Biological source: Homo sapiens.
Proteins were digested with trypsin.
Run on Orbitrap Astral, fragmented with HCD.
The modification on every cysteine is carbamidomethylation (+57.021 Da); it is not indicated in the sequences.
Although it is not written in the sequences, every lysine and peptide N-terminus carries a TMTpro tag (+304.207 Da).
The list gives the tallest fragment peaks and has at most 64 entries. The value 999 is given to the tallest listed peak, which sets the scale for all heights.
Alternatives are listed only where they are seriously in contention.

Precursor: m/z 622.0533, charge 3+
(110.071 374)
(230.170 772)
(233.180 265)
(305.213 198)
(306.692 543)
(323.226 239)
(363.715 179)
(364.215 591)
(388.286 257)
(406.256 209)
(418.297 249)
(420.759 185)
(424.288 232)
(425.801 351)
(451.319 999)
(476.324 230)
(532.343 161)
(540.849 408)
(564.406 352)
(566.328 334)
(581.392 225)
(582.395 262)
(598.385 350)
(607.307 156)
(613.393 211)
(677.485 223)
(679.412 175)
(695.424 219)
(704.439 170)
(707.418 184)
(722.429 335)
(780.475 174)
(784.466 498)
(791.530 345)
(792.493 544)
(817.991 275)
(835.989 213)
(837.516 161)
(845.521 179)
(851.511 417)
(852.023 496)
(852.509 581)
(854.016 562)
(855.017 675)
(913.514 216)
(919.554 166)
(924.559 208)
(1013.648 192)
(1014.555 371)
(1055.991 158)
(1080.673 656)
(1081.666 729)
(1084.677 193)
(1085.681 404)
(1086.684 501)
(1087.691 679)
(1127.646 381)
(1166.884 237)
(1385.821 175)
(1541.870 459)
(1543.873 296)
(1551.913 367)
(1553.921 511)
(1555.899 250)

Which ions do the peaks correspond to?
451.32 [y1 +K], 598.39 [y2 +F], 784.47 [y3 +W], 913.51 [y4 +E], 1014.56 [y5 +T], 1127.65 [y6 +L], 425.80 [b2^2 +KL], 476.32 [b3^2 +T], 1080.67 [b4 +E], 540.85 [b4^2], 707.42 [b6^2 +WF], 532.34 [b4-17^2], 305.21 [intact tag]

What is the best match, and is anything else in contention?
1. KLTEWFK (prob. 99%)

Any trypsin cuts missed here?
Yes, 1; the enzyme did not cut after K1.

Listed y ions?
y1, y2, y3, y4, y5 and y6.

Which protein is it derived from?
Stalled ribosome sensor GCN1 (GCN1, Q92616), residues 424 to 430.